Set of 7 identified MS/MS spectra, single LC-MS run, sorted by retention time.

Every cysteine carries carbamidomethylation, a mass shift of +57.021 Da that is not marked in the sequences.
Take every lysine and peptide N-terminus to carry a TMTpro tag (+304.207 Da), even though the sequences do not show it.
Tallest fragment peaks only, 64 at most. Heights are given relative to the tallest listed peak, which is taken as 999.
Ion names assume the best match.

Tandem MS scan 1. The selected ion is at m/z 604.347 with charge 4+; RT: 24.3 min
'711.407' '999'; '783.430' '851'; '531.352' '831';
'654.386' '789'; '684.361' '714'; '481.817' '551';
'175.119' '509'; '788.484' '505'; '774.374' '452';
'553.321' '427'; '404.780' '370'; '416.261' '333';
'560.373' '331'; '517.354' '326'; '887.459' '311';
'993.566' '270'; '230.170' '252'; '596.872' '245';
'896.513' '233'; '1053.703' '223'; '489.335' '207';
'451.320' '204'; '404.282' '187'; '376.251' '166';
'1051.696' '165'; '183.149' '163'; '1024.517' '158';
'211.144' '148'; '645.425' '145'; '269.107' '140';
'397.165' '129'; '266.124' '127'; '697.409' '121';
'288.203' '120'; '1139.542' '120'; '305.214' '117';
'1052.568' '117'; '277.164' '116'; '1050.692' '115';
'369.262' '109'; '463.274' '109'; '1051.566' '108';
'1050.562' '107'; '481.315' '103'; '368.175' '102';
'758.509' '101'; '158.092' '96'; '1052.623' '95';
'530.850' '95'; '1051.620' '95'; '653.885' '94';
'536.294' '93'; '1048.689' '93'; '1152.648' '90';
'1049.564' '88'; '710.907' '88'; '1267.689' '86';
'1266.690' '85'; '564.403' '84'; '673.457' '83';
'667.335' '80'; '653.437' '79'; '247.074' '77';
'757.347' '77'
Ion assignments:
y1+ +R 175.12
y2+ +L 288.20
y3+ +Q 416.26
y4+ +H 553.32
y4++ 277.16
y5+ +M 684.36
y6+ +V 783.43
y7+ +L 896.51
y8+ +P 993.57
b1++ +K 369.26
b2++ +A 404.78
b4++ +PG 481.82
b5++ +V 531.35
b6++ +M 596.87
b7++ +D 654.39
b8++ +N 711.41
y1-NH3+ 158.09
y4-NH3+ 536.29
y5-NH3+ 667.34
int. PL-CO 183.15
int. PL 211.14
int. MD 247.07
int. HQ 266.12
int. MH 269.11
int. VMH 368.18
int. MHQ 397.17
intact tag 305.21
ID: KAPGVMDNPLVMHQLR - confident, 99%
Calculated mass: 2413.3583 Da; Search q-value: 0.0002; Protein's organism: Mus musculus; Precursor neutral mass: 2413.359 Da
Apparently also in the isolation window: ALAIDHLNEDQLR [z=3] - b2+ 489.34, b3+ 560.37, b4+ 673.46, y6+ 774.37, b5+ 788.48, y7+ 887.46, y8+ 1024.52, y9+ 1139.54

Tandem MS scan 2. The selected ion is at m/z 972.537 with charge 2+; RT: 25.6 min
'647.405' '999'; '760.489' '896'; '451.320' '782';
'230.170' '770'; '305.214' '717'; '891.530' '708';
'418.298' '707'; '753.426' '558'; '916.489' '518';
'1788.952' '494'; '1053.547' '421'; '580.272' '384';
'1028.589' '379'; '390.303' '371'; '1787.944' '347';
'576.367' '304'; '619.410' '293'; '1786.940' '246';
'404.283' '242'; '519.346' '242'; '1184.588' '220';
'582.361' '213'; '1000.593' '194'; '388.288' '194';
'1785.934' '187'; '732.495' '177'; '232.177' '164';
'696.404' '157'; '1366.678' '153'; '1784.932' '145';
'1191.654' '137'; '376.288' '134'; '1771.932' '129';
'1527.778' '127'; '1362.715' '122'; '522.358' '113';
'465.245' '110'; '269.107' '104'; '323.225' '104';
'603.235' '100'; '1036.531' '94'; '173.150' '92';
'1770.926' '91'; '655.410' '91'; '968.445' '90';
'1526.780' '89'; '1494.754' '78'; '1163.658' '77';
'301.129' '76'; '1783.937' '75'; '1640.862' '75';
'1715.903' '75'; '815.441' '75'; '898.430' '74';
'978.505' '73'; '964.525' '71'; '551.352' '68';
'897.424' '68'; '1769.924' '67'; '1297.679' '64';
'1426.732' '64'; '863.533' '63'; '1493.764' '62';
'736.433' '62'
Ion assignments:
y1+ +K 451.32
y2+ +M 582.36
y3+ +N 696.40
y4+ +G 753.43
y5+ +Y 916.49
y6+ +H 1053.55
y7+ +M 1184.59
y8+ +I 1297.68
y11+ +TGA 1526.78
b1+ +L 418.30
b2+ +T 519.35
b3+ +G 576.37
b4+ +A 647.41
b5+ +I 760.49
b6+ +M 891.53
b7+ +H 1028.59
b8+ +Y 1191.65
b10+ +GN 1362.72
b11+ +M 1493.76
a1+ 390.30
a4+ 619.41
a5+ 732.50
a6+ 863.53
a7+ 1000.59
a8+ 1163.66
int. MH 269.11
int. HY 301.13
intact tag 305.21
y11+ isotope 1527.78
ID: LTGAIMHYGNMK - confident, 99%
Calculated mass: 1943.0618 Da; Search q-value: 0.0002; Protein's organism: Mus musculus; Precursor neutral mass: 1943.059 Da

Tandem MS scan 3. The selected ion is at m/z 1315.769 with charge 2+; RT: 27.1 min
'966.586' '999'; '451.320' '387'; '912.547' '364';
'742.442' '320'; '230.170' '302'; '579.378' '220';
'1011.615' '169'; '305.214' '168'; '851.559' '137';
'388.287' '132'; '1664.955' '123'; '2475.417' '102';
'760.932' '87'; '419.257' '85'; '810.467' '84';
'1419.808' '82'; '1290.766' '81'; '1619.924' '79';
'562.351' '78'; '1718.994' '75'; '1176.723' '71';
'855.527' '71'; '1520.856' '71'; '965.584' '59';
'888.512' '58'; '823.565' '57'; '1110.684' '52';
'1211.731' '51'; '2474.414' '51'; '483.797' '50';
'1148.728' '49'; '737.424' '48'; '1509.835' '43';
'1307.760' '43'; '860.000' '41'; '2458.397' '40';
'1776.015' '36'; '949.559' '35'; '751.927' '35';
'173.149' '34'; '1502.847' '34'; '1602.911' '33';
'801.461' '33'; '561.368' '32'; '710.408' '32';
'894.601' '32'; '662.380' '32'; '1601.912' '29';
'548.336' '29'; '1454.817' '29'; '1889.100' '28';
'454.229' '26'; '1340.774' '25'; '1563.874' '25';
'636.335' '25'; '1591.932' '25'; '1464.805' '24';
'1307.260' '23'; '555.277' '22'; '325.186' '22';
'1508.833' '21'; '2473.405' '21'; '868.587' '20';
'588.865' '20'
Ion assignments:
y1+ +K 451.32
y2+ +Q 579.38
y3+ +Y 742.44
y4+ +L 855.53
y5+ +G 912.55
y6+ +V 1011.62
y7+ +V 1110.68
y8+ +T 1211.73
y9+ +E 1340.77
y10+ +N 1454.82
y12+ +PL 1664.96
b1+ +N 419.26
b2+ +K 851.56
b3+ +D 966.59
b5+ +PL 1176.72
b6+ +N 1290.77
b7+ +E 1419.81
b7++ 710.41
b8+ +T 1520.86
b8++ 760.93
b9+ +V 1619.92
b9++ 810.47
b10+ +V 1718.99
b10++ 860.00
b11+ +G 1776.02
b11++ 888.51
b12+ +L 1889.10
y2-H2O+ 561.37
y2-NH3+ 562.35
y9-NH3++ 662.38
b3-NH3+ 949.56
b8-H2O+ 1502.85
b8-H2O++ 751.93
b9-H2O+ 1601.91
b9-NH3+ 1602.91
b9-H2O++ 801.46
a2+ 823.57
a5+ 1148.73
a9+ 1591.93
parent-NH3++ 1307.26
int. PLN 325.19
int. PLNE 454.23
int. KD 548.34
int. PLNET 555.28
intact tag 305.21
parent-NH3++ isotope 1307.76
ID: NKDPLNETVVGLYQK - confident, 99%
Calculated mass: 2629.5261 Da; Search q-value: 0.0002; Precursor neutral mass: 2629.523 Da

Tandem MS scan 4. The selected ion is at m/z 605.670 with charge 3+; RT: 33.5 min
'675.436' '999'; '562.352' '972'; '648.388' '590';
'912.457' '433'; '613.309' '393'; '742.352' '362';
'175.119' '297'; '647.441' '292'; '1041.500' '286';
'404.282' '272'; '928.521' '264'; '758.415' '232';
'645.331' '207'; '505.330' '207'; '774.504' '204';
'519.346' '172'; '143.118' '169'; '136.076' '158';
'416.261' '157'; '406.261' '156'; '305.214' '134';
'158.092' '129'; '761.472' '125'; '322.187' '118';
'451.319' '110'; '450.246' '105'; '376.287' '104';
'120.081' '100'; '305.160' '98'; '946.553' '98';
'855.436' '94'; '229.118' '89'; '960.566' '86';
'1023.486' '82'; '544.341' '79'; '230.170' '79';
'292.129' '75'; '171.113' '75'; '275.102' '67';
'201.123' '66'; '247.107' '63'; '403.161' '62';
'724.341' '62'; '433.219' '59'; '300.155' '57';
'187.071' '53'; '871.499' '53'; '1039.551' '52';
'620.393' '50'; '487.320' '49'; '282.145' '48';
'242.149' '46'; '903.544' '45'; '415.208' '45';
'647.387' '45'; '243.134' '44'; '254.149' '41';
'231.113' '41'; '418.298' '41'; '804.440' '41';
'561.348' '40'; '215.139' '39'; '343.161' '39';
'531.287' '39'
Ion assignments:
y1+ +R 175.12
y2+ +F 322.19
y3+ +Q 450.25
y4+ +Y 613.31
y5+ +E 742.35
y6+ +L 855.44
y7+ +G 912.46
y8+ +E 1041.50
b1+ +V 404.28
b2+ +T 505.33
b3+ +G 562.35
b4+ +L 675.44
b5+ +V 774.50
b6+ +E 903.54
b7+ +G 960.57
y1-NH3+ 158.09
y2-NH3+ 305.16
y3-NH3+ 433.22
y5-H2O+ 724.34
y8-H2O+ 1023.49
b2-H2O+ 487.32
b3-H2O+ 544.34
a1+ 376.29
a4+ 647.44
int. GL-CO 143.12
int. GL 171.11
int. EG 187.07
int. VE-CO 201.12
int. LE-CO 215.14
int. VE 229.12
int. LE 243.13
int. EGL-H2O 282.15
int. YQ 292.13
int. EGL 300.16
Imm-F 120.08
Imm-Y 136.08
intact tag 305.21
ID: VTGLVEGLEYQFR - confident, 99%
Calculated mass: 1813.9899 Da; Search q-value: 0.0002; Protein's organism: Mus musculus; Precursor neutral mass: 1813.988 Da

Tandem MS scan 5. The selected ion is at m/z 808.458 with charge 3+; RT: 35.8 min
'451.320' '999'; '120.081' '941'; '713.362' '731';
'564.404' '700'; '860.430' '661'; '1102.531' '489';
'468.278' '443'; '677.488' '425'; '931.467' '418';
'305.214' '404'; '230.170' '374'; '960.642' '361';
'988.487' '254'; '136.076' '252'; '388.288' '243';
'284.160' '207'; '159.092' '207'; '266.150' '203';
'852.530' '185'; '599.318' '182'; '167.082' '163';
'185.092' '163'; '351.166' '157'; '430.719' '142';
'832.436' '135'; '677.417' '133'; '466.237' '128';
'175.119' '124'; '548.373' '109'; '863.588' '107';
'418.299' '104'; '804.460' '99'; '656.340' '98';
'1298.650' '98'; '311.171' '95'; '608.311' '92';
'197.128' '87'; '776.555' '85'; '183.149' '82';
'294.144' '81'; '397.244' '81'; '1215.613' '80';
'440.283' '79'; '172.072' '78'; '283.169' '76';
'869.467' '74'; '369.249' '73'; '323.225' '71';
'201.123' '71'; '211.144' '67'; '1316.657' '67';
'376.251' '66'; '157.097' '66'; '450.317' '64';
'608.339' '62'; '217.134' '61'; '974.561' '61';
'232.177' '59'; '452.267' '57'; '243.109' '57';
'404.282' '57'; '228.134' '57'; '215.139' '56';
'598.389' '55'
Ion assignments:
y1+ +K 451.32
y2+ +L 564.40
y3+ +I 677.49
y4+ +V 776.56
y5+ +S 863.59
y6+ +P 960.64
b1+ +Y 468.28
b2+ +M 599.32
b3+ +G 656.34
b4+ +G 713.36
b5+ +F 860.43
b6+ +A 931.47
b7+ +G 988.49
b8+ +N 1102.53
b9+ +I 1215.61
b10+ +T 1316.66
b10-H2O+ 1298.65
a1+ 440.28
a5+ 832.44
int. PS-CO 157.10
int. PS-H2O 167.08
int. GN 172.07
int. PS 185.09
int. IT-H2O 197.13
int. IT 215.14
int. NI 228.13
int. AGN 243.11
int. PSV-H2O 266.15
int. PSV 284.16
int. PSVI 397.24
Imm-F 120.08
Imm-Y 136.08
intact tag 305.21
ID: YMGGFAGNITFPSVILK - confident, 99%
Calculated mass: 2422.3580 Da; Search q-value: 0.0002; Protein's organism: Mus musculus; Precursor neutral mass: 2422.352 Da

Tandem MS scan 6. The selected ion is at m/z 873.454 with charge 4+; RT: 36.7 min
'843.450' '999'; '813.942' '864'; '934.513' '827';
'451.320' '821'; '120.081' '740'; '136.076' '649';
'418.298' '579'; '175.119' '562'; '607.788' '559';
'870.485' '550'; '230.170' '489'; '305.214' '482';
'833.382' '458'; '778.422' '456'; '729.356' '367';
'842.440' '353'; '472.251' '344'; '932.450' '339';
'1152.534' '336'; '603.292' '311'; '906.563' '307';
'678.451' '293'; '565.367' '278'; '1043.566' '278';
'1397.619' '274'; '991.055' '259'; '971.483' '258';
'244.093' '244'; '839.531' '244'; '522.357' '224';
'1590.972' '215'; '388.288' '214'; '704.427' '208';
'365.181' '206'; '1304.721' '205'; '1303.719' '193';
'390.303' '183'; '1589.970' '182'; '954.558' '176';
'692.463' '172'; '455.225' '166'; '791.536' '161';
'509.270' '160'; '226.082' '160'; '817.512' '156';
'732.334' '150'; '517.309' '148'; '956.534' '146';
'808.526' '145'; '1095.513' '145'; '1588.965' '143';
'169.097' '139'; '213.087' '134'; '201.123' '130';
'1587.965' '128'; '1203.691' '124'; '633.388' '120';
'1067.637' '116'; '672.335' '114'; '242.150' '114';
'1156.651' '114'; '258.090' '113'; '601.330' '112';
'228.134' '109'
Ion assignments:
y1+ +R 175.12
y4+ +PAE 472.25
y5+ +M 603.29
y6+ +E 732.33
y7+ +T 833.38
y8+ +V 932.45
y9+ +Y 1095.51
y10+ +G 1152.53
y13+ +GGM 1397.62
b1+ +L 418.30
b10+ 1203.69
b13++ +SHQ 778.42
b14++ +A 813.94
b15++ +I 870.49
b16++ +Q 934.51
b17++ +I 991.06
y4-NH3+ 455.23
a1+ 390.30
int. LGG 228.13
Imm-Y 136.08
intact tag 305.21
ID: LAASEAATAISHQAIQILGGMGYVTEMPAER - confident, 99%
Calculated mass: 3489.7921 Da; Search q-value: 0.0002; Protein's organism: Mus musculus; Precursor neutral mass: 3489.787 Da

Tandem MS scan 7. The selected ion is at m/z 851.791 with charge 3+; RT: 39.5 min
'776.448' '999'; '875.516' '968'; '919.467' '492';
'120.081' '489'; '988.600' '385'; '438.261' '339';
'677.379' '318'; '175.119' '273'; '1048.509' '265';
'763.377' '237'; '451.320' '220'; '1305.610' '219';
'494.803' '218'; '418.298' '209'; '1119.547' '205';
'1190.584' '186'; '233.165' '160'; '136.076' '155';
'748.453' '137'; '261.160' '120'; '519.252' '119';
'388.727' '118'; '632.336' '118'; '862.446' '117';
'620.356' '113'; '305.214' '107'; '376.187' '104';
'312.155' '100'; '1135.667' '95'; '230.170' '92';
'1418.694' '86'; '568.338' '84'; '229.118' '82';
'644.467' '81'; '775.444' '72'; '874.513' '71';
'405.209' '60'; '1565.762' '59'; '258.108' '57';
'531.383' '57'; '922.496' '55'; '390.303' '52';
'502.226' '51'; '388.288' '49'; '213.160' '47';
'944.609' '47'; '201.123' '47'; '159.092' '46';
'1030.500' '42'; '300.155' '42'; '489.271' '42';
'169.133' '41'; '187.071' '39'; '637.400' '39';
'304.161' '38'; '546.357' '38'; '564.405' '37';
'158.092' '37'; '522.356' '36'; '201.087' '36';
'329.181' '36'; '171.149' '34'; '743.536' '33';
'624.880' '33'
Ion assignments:
y1+ +R 175.12
y2+ +E 304.16
y3+ +T 405.21
y4+ +N 519.25
y5+ +L 632.34
y6+ +M 763.38
y7+ +V 862.45
y8+ +G 919.47
y9+ +E 1048.51
y10+ +A 1119.55
y11+ +A 1190.58
y12+ +D 1305.61
y13+ +I 1418.69
y14+ +F 1565.76
b1+ +I 418.30
b3+ +SD 620.36
b4+ +G 677.38
b5+ +V 776.45
b6+ +V 875.52
b7+ +L 988.60
b8+ +F 1135.67
y1-NH3+ 158.09
y4-NH3+ 502.23
y9-H2O+ 1030.50
a1+ 390.30
a5+ 748.45
int. DA 187.07
int. AE 201.09
int. ID-CO 201.12
int. VL 213.16
int. ID 229.12
int. LF-CO 233.17
int. DAA 258.11
int. LF 261.16
int. IDA 300.16
int. LNT 329.18
int. FID 376.19
int. LFID 489.27
Imm-F 120.08
intact tag 305.21
ID: ISDGVVLFIDAAEGVMLNTER - confident, 99%
Calculated mass: 2552.3481 Da; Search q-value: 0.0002; Protein's organism: Mus musculus; Precursor neutral mass: 2552.351 Da

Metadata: The sample material stems from Mus musculus. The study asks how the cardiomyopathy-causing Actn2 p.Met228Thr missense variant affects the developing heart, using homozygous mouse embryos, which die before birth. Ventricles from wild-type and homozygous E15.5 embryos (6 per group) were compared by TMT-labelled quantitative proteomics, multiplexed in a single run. Recorded for this sample: strain: C57BL/6J; material: embryonic heart ventricle; time: embryonic day 15.5; multiplexed genotypes: wild type and homozygous Actn2 p.Met228Thr (6 each). Protein digestion was performed with trypsin. The data come from Q Exactive HF.